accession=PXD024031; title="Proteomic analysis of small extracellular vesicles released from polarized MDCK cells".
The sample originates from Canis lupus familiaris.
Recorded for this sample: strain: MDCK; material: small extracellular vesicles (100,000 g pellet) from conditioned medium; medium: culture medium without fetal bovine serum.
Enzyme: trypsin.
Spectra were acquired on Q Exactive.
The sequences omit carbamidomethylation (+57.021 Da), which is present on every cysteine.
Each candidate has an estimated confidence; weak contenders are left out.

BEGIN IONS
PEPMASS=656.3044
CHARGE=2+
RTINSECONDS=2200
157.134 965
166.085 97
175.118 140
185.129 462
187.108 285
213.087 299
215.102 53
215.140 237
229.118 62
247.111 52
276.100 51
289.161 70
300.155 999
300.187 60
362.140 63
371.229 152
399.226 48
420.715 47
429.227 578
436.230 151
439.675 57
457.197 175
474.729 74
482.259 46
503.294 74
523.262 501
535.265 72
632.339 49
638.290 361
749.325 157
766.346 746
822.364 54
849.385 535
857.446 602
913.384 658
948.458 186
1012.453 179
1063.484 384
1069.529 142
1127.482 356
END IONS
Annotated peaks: {"175.118": "y1", "289.161": "y2", "436.230": "y3", "523.262": "y4", "638.290": "y5", "766.346": "y6", "913.384": "y7", "457.197": "y7++", "1012.453": "y8", "1127.482": "y9", "185.129": "b2", "300.155": "b3", "399.226": "b4", "749.325": "y6-NH3", "849.385": "y7-CH4SO", "948.458": "y8-CH4SO", "1063.484": "y9-CH4SO", "482.259": "b5-CH4SO", "157.134": "a2", "371.229": "a4", "187.108": "int. DV-CO", "215.102": "int. DV", "229.118": "int. LD", "247.111": "int. VM[Oxidation]", "276.100": "int. M[Oxidation]Q", "362.140": "int. DVM[Oxidation]"}
Best candidate: ALDVM[Oxidation]QDSFNR
Confidence: 99%
Chemical formula: C54H86N16O20S; Theoretical neutral mass: 1310.5925 Da; Error: +1.3 ppm; Matched intensity: 76%; Organism: Canis lupus; Peptide ends: one end was not made by the enzyme